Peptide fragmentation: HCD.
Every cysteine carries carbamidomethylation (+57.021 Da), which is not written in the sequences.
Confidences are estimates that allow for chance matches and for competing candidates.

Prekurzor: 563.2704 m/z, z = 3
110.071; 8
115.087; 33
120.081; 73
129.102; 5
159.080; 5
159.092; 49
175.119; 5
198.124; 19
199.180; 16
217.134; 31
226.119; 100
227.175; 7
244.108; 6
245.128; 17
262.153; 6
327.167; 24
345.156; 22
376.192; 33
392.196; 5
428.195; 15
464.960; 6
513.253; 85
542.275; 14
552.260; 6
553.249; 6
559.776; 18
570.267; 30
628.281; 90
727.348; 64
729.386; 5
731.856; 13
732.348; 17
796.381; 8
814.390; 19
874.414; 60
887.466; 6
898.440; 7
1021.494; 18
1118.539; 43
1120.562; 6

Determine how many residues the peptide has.
Residues: 14.

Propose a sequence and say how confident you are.
PQTGWPFFVDHNSR
Confidence: 99%

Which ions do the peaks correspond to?
175.119  y1 +R
262.153  y2 +S
376.192  y3 +N
513.253  y4 +H
628.281  y5 +D
727.348  y6 +V
874.414  y7 +F
1021.494  y8 +F
1118.539  y9 +P
559.776  y9++
226.119  b2 +PQ
327.167  b3 +T
570.267  b5 +GW
814.390  b7 +PF
552.260  b5-H2O
796.381  b7-H2O
198.124  a2
542.275  a5
217.134  PF-CO internal
244.108  GW internal
245.128  PF internal
345.156  TGW internal
392.196  PFF internal
110.071  imm H
120.081  imm F
159.092  imm W

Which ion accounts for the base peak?
The identity of the m/z 226.119 peak is b2: the first 2 residues (PQ), charge 1+.